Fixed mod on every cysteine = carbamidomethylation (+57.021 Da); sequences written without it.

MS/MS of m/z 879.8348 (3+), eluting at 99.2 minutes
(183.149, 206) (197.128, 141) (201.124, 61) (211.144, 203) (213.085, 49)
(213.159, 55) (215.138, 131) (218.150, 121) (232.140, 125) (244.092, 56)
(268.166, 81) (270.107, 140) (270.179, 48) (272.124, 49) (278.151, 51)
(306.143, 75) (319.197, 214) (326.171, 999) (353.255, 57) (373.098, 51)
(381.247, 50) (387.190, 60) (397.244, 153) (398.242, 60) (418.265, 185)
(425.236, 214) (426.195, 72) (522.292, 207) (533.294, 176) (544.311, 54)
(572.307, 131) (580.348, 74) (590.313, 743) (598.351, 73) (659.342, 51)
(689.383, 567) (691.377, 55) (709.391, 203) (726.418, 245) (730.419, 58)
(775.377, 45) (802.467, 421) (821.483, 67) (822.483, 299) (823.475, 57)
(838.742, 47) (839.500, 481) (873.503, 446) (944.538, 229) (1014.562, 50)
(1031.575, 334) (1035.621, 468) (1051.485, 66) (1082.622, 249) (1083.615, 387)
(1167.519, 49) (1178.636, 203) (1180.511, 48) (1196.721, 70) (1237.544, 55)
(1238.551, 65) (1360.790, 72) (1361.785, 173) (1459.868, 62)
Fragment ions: 218.150 = y(2) +AK | 319.197 = y(3) +T | 418.265 = y(4) +V | 533.294 = y(5) +D | 590.313 = y(6) +G | 689.383 = y(7) +V | 802.467 = y(8) +L | 873.503 = y(9) +A | 944.538 = y(10) +A | 1031.575 = y(11) +S | 1178.636 = y(12) +F | 398.242 = b(4) | 598.351 = b(6) +TV | 726.418 = b(7) +Q | 839.500 = b(8) +I | 1035.621 = b(10) +PV | 1360.790 = b(13) +PLD | 1459.868 = b(14) +V | 201.124 = y(2)-NH3 | 572.307 = y(6)-H2O | 580.348 = b(6)-H2O | 709.391 = b(7)-NH3 | 821.483 = b(8)-H2O | 822.483 = b(8)-NH3 | 183.149 = internal IP-CO | 197.128 = internal PV | 211.144 = internal IP | 213.159 = internal LV | 270.179 = internal LVG | 272.124 = internal VGD | 306.143 = internal FSA | 326.171 = internal PLD | 387.190 = internal DVTA | 425.236 = internal VPLD | 522.292 = internal PVPLD | 659.342 = internal PLDVFS
Putative peptide: LGLNTVQIPVPLDVFSAALVGDVTAK (confidence 99%)
Mods: none
Molecular formula: C121H201N29O36
Theoretical neutral mass: 2636.4789 Da
Mass error: +1.4 ppm
Intensity explained: 76%
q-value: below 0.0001
Protein's organism: Phaeodactylum tricornutum

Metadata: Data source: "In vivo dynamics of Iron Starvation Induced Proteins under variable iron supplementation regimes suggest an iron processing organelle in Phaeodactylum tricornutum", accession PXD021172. Sample species: Phaeodactylum tricornutum. Recorded for this sample: material: cells. The peptides come from proteins digested with trypsin. Instrument used: Q Exactive Plus.